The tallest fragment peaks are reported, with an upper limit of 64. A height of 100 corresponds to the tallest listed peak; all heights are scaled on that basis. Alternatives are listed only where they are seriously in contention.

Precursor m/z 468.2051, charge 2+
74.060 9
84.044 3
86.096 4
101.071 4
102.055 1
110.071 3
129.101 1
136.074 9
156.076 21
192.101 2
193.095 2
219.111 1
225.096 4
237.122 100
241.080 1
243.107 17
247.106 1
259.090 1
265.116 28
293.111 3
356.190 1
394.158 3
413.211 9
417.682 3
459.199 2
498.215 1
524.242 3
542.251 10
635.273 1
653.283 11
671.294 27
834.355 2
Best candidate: YTEEEHK [uncertain]; else TYEEEHK [outside chance]
Ions assigned under the best match:
* 237.122 = a2
* 265.116 = b2
* 671.294 = y5
* 653.283 = y5-H2O
* 542.251 = y4
* 413.211 = y3
* 74.060 = imm. T
* 136.074 = imm. Y
* 110.071 = imm. H
* 524.242 = y4-H2O
* 394.158 = b3
* 84.044 = imm. E-H2O
* 459.199 = prec-H2O^2
* 102.055 = imm. E
* 247.106 = b2-H2O
* 259.090 = int(EE)
* 129.101 = y1-H2O
* 241.080 = int(EE-H2O)

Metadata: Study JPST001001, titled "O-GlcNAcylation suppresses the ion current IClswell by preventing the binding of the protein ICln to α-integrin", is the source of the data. Sampled organism(s): Homo sapiens. Protease: trypsin. The instrument in this experiment was Q Exactive.